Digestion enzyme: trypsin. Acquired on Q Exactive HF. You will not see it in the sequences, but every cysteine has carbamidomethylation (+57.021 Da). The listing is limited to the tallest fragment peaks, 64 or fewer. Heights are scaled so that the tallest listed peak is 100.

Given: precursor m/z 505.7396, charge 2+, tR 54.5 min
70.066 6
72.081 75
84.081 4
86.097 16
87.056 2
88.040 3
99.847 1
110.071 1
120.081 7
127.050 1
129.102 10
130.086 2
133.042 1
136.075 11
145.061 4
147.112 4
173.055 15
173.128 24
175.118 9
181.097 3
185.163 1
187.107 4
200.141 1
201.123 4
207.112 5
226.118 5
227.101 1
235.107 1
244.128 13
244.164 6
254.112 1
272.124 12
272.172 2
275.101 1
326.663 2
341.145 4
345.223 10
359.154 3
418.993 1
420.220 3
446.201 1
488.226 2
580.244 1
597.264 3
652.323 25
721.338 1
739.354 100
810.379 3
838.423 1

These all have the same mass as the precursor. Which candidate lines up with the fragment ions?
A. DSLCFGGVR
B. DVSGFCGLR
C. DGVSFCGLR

Choice C, DGVSFCGLR. Matches (b and y ions) = 1 for A, 5 for B and 9 for C.

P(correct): 0.99
Peak labels: 72.081 -> imm(V), 86.097 -> imm(L/I), 88.040 -> a1, 120.081 -> imm(F), 133.042 -> imm(C(cam)), 145.061 -> a2, 173.055 -> b2, 175.118 -> y1, 187.107 -> internal-VS, 207.112 -> internal-SF-CO, 235.107 -> internal-SF, 244.128 -> a3, 254.112 -> b3-H2O, 272.124 -> b3, 326.663 -> y5 2+, 341.145 -> b4-H2O, 345.223 -> y3, 359.154 -> b4, 488.226 -> y4-NH3, 652.323 -> y5, 721.338 -> y6-H2O, 739.354 -> y6, 838.423 -> y7